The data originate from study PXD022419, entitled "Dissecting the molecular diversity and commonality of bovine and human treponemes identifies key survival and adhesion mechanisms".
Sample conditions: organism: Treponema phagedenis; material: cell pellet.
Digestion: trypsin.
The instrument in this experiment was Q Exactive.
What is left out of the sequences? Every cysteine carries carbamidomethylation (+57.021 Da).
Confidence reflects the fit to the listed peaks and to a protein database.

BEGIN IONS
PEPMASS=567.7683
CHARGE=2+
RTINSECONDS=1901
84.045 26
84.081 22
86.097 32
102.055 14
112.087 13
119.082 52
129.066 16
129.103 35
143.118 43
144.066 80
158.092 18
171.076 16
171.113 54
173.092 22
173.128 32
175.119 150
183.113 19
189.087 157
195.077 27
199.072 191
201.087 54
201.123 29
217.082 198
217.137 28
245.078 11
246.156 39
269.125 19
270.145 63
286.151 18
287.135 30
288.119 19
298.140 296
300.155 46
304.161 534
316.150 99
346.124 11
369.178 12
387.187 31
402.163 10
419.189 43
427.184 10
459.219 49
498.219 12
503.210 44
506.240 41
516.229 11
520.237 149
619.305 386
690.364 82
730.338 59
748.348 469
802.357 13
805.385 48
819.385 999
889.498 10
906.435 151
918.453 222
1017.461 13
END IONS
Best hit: DTVAEVTDER - very high
Modifications: none
Chemical formula: C45H75N13O21
Calculated mass: 1133.5200 Da
Cleavages seen: 8 of 9
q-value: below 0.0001
Protein match: V-type ATP synthase alpha chain (atpA, A0A0B7GVM1)
Protein positions: 176-185
Measured neutral mass: 1133.522 Da
Matched peaks:
175.12: y1
304.16: y2
419.19: y3
520.24: y4
619.31: y5
748.35: y6
819.39: y7
918.45: y8
217.08: b2
316.15: b3
387.19: b4
516.23: b5
158.09: y1-NH3
286.15: y2-H2O
287.14: y2-NH3
402.16: y3-NH3
503.21: y4-NH3
730.34: y6-H2O
802.36: y7-NH3
199.07: b2-H2O
298.14: b3-H2O
369.18: b4-H2O
498.22: b5-H2O
189.09: a2
143.12: VA-CO internal
171.11: VA internal
173.09: AE-CO internal
173.13: TV-CO internal
183.11: TV-H2O internal
201.09: AE internal
201.12: TV internal
245.08: DE internal
300.16: VAE internal
346.12: TDE internal
84.05: E-H2O immonium
102.06: E immonium
112.09: R-NH3 immonium
Likely co-fragmented peptide: TQTDAIMEAR, 2+, precursor 568.28. Ions: y2 246.16, y4 506.24, y6 690.36, y7 805.39, y8 906.44